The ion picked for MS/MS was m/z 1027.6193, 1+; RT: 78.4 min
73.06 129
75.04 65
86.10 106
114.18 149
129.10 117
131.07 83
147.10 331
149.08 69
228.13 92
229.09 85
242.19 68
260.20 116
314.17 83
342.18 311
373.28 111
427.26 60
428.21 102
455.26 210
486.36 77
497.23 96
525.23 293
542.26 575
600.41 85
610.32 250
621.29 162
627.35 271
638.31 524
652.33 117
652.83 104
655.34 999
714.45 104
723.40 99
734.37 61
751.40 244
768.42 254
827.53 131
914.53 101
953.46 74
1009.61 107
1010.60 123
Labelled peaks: 260.20 [y2]; 373.28 [y3]; 486.36 [y4]; 600.41 [y5]; 714.45 [y6]; 827.53 [y7]; 314.17 [b3]; 428.21 [b4]; 542.26 [b5]; 655.34 [b6]; 768.42 [b7]; 242.19 [y2-H2O]; 525.23 [b5-NH3]; 638.31 [b6-NH3]; 751.40 [b7-NH3]; 627.35 [a6]; 1009.61 [precursor-H2O]; 1010.60 [precursor-NH3]; 228.13 [int(IN)]; 229.09 [int(NN)]; 342.18 [int(INN)]; 455.26 [int(INNI)]; 86.10 [imm. L/I]
Likeliest peptide: AEINNIIKI (99%)
Modifications: none
Chemical formula: C46H82N12O14
Theoretical neutral mass: 1026.6073 Da
Explained intensity: 71%
Residues whose order the peaks leave open: A1-E2, K8-I9

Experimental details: The biological material was derived from Homo sapiens. Sample conditions: strain: HMy2.C1R transfected with HLA-B*40:02; material: B lymphoblastoid cells; extract: HLA class I-bound peptides (W6/32 immunoaffinity, acid elution). Protease digestion: not performed. The instrument was Q Exactive, and the fragmentation method was HCD.